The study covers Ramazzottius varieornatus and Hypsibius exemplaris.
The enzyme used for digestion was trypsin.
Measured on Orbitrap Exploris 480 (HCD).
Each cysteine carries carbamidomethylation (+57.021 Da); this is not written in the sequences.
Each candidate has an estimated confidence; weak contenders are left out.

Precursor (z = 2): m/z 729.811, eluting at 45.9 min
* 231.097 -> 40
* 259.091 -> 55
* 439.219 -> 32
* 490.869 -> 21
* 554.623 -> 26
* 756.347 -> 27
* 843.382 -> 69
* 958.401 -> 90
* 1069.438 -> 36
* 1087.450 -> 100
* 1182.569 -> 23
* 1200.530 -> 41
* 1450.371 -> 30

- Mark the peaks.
  a2 231.097
b2 259.091
y3 439.219
y6 756.347
y7 843.382
y8 958.401
y9-H2O 1069.438
y9 1087.450
y10 1200.530

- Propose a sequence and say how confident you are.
  EEIEDSTSEYEK
Confidence in the match: high, 99%